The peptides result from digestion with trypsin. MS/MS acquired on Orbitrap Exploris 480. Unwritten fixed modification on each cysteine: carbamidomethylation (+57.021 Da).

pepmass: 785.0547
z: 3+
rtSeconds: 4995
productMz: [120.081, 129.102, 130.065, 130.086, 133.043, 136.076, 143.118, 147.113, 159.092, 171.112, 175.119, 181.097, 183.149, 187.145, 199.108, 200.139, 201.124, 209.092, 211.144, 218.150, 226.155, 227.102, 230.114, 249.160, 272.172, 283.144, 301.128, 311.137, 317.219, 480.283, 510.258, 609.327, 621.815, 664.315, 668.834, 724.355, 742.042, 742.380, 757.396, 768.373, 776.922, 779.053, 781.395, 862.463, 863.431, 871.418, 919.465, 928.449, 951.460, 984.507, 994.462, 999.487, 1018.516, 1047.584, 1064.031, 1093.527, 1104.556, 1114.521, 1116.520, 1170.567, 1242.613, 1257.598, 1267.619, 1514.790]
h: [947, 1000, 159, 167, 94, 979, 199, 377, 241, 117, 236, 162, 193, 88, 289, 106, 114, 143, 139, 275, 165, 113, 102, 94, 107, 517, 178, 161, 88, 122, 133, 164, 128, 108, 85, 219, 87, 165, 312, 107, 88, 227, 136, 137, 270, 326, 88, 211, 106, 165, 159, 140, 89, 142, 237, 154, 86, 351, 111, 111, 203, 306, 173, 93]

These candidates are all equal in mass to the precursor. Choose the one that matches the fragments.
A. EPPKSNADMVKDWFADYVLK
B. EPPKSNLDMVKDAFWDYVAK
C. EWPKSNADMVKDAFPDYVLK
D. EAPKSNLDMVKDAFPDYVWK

Candidate B.

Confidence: very strong
Ions assigned:
120.081 → imm F
129.102 → y1-H2O
130.086 → y1-NH3
136.076 → imm Y
143.118 → internal-VA-CO
147.113 → y1
159.092 → imm W
171.112 → internal-VA
199.108 → a2
200.139 → y2-H2O
201.124 → y2-NH3
209.092 → b2-H2O
218.150 → y2
226.155 → internal-PK
227.102 → b2
317.219 → y3
480.283 → y4
621.815 → y10 2+
668.834 → b12-H2O 2+
742.042 → y19 3+
742.380 → y19 3+ isotope
779.053 → precursor-H2O 3+
781.395 → y6
863.431 → b8-H2O
871.418 → b15-NH3 2+
928.449 → y7
951.460 → y16 2+
994.462 → b9-H2O
999.487 → y8
1064.031 → y18 2+
1093.527 → b10-H2O
1114.521 → y9
1242.613 → y10